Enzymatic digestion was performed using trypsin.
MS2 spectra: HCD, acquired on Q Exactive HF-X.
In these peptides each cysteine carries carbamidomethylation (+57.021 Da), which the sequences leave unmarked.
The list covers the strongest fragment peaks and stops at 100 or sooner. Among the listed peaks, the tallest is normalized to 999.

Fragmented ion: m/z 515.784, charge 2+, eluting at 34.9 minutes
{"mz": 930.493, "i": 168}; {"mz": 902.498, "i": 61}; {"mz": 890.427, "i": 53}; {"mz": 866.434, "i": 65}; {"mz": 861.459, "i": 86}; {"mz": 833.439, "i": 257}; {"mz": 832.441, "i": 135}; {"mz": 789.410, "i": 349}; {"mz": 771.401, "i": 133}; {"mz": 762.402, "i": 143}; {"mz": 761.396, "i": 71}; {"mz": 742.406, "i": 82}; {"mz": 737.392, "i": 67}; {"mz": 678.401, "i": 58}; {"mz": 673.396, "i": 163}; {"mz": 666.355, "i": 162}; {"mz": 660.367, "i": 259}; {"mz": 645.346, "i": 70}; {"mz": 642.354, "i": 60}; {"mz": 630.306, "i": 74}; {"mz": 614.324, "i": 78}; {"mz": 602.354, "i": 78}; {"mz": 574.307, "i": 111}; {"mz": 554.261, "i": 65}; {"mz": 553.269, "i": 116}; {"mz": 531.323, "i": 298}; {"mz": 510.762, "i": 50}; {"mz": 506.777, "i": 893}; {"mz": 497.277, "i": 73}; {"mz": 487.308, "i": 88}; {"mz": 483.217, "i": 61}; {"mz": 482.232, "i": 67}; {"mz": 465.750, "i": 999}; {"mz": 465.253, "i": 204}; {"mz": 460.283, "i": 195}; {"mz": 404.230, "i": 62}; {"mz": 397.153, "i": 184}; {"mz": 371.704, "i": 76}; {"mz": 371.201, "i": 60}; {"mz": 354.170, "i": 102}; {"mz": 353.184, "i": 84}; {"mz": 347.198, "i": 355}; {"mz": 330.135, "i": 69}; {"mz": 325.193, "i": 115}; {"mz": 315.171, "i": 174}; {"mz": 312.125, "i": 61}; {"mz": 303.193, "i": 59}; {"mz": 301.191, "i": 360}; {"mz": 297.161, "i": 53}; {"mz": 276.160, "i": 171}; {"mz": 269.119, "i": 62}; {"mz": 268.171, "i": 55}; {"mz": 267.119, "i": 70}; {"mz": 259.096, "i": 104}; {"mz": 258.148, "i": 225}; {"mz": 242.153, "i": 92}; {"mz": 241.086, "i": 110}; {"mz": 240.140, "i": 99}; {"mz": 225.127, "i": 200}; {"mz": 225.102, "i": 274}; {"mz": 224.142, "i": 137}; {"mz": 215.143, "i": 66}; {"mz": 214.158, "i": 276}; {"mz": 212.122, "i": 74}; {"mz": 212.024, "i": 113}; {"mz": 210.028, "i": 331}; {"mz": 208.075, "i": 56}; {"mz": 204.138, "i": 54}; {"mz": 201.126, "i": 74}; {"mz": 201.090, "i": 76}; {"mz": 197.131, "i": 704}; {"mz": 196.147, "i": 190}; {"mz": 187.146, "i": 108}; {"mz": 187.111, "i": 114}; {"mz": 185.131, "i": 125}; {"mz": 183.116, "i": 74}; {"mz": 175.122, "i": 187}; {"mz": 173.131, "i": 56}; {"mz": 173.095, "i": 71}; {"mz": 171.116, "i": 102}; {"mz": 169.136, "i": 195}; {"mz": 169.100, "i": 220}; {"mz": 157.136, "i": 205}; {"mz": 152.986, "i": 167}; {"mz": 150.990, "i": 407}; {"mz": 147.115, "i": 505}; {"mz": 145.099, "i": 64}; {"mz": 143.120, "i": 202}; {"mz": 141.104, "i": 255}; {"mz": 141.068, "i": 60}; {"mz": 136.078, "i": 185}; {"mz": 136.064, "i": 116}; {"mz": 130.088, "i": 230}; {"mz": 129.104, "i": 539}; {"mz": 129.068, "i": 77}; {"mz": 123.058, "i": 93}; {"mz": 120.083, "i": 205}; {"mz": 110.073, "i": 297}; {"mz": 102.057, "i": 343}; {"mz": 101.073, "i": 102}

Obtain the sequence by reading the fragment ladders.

A precursor at m/z 515.784 with charge 2+ means a neutral mass of 1029.553 Da.

y series, C-terminal residue first, counted from water plus a proton (19.018):
y1 147.115: +128.097 = K
y2 276.160: +129.045 = E
y3 347.198: +71.038 = A
y4 460.283: +113.085 = L/I
y5 531.323: +71.040 = A
y6 660.367: +129.044 = E
y7 789.410: +129.043 = E
y8 902.498: +113.088 = L/I
What remains between the final y ion and the whole peptide (MH+)? 128.06 = Q

b series, N-terminal end first, starting from the mass of a proton (1.007):
b2 242.153: +241.146 = a gap that fits L/I + Q (order open)
b3 371.201: +129.048 = E

Spectrum assigned to QLEEALAEK (calc. 1029.534 Da). These steps cannot tell L from I.

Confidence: firm
Explained peaks: 101.073 a1, 102.057 E immonium, 129.104 y1-H2O, 130.088 y1-NH3, 147.115 y1, 214.158 a2, 224.142 b2-H2O, 225.127 b2-NH3, 242.153 b2, 258.148 y2-H2O, 276.160 y2, 312.125 int. EEA-H2O, 330.135 int. EEA, 347.198 y3, 353.184 b3-H2O, 354.170 b3-NH3, 371.201 b3, 460.283 y4, 482.232 b4-H2O, 483.217 b4-NH3, 506.777 precursor-H2O 2+, 531.323 y5, 553.269 b5-H2O, 642.354 y6-H2O, 660.367 y6, 666.355 b6-H2O, 737.392 b7-H2O, 771.401 y7-H2O, 789.410 y7, 866.434 b8-H2O, 902.498 y8